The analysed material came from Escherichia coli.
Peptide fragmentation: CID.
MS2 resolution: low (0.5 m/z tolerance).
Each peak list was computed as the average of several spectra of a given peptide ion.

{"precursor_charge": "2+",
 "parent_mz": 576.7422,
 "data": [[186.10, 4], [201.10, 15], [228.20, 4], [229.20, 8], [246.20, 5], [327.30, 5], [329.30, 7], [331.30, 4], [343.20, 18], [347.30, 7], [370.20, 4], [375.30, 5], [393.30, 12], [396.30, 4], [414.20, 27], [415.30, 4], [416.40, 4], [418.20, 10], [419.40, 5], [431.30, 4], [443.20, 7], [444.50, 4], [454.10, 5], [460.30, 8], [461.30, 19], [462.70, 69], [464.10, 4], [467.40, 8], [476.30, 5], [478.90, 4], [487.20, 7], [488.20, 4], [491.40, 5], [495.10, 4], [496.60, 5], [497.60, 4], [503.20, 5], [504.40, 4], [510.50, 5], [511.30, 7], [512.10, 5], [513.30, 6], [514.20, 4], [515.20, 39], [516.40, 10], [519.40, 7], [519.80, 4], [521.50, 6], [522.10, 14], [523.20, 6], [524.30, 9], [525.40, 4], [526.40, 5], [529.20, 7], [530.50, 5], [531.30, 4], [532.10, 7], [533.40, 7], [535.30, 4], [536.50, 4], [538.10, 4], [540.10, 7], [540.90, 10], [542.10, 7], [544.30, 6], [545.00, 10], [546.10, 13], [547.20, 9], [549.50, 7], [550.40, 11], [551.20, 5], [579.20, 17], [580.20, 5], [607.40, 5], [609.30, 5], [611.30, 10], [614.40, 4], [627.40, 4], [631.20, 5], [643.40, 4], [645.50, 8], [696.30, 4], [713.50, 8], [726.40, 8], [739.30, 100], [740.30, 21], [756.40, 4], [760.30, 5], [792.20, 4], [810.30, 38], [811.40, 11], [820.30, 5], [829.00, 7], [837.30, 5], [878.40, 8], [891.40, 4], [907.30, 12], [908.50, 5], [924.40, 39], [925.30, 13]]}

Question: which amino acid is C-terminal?
Arginine, symbol R.

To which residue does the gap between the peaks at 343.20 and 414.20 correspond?
gap=71.00; residue=alanine (A); residue mass=71.04

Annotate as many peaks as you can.
246.20 [y2 +AR], 393.30 [y3 +M[Oxidation]], 522.10 [y4 +E], 579.20 [y5 +G], 739.30 [y6 +C[Carbamidomethyl]], 810.30 [y7 +A], 924.40 [y8 +N], 462.70 [y8²⁺], 343.20 [b3 +DIN], 414.20 [b4 +A], 631.20 [b6 +C[Carbamidomethyl]G], 760.30 [b7 +E], 907.30 [b8 +M[Oxidation]], 201.10 [a2], 415.30 [b4 13C], 523.20 [y4 13C], 580.20 [y5 13C], 740.30 [y6 13C], 811.40 [y7 13C], 925.30 [y8 13C]

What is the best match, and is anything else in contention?
DINAC[Carbamidomethyl]GEM[Oxidation]AR
Chance of being right: 99%